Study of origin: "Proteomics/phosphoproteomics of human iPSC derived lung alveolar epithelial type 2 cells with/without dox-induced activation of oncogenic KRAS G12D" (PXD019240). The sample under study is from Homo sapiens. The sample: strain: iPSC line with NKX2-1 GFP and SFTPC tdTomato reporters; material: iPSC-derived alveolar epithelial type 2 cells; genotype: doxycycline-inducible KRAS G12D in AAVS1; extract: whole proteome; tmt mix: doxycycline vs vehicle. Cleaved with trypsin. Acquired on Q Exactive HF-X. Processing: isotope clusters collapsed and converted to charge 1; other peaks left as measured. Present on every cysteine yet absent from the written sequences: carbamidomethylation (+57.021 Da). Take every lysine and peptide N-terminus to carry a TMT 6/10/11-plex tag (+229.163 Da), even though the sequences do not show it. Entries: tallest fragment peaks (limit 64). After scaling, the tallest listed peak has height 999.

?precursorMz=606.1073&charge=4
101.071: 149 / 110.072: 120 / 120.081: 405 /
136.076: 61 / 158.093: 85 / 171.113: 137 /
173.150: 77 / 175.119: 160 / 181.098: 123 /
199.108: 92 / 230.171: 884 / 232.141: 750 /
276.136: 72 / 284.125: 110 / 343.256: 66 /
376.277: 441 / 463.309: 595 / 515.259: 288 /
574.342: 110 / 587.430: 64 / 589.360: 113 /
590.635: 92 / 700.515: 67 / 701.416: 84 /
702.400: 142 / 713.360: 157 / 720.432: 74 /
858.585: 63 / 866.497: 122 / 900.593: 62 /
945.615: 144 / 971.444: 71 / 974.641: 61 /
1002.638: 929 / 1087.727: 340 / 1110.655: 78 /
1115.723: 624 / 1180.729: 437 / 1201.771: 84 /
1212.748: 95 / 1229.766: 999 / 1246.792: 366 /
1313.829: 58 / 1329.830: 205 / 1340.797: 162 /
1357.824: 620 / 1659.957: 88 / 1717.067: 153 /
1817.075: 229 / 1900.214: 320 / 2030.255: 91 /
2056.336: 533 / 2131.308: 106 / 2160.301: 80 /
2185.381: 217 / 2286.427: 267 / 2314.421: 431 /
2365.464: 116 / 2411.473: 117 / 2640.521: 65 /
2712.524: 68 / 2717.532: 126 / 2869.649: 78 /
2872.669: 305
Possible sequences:
  KLGTSGLNQPTFQQSK (0.99)
Chemical formula: C99[13C]12H184N25[15N]3O31; Precursor mass error: +0.2 ppm; Source protein: CCR4-NOT transcription complex subunit 1 (CNOT1, A5YKK6); Order not shown by the fragments: G3-T4, P10-T11, F12-Q14
Ions assigned:
101.071: 149 immonium Q / 110.072: 120 unassigned / 120.081: 405 immonium F /
136.076: 61 unassigned / 158.093: 85 unassigned / 171.113: 137 unassigned /
173.150: 77 unassigned / 175.119: 160 unassigned / 181.098: 123 unassigned /
199.108: 92 unassigned / 230.171: 884 cleaved tag / 232.141: 750 unassigned /
276.136: 72 unassigned / 284.125: 110 unassigned / 343.256: 66 unassigned /
376.277: 441 y1 / 463.309: 595 y2 / 515.259: 288 unassigned /
574.342: 110 y3-NH3 / 587.430: 64 b1 / 589.360: 113 unassigned /
590.635: 92 unassigned / 700.515: 67 b2 / 701.416: 84 y4-H2O /
702.400: 142 y4-NH3 / 713.360: 157 unassigned / 720.432: 74 unassigned /
858.585: 63 b4 / 866.497: 122 y5 / 900.593: 62 unassigned /
945.615: 144 b5 / 971.444: 71 unassigned / 974.641: 61 a6 /
1002.638: 929 b6 / 1087.727: 340 a7 / 1110.655: 78 unassigned /
1115.723: 624 b7 / 1180.729: 437 unassigned / 1201.771: 84 a8 /
1212.748: 95 b8-NH3 / 1229.766: 999 b8 / 1246.792: 366 unassigned /
1313.829: 58 unassigned / 1329.830: 205 a9 / 1340.797: 162 b9-NH3 /
1357.824: 620 b9 / 1659.957: 88 unassigned / 1717.067: 153 unassigned /
1817.075: 229 unassigned / 1900.214: 320 unassigned / 2030.255: 91 unassigned /
2056.336: 533 unassigned / 2131.308: 106 unassigned / 2160.301: 80 unassigned /
2185.381: 217 unassigned / 2286.427: 267 unassigned / 2314.421: 431 unassigned /
2365.464: 116 unassigned / 2411.473: 117 unassigned / 2640.521: 65 unassigned /
2712.524: 68 unassigned / 2717.532: 126 unassigned / 2869.649: 78 unassigned /
2872.669: 305 unassigned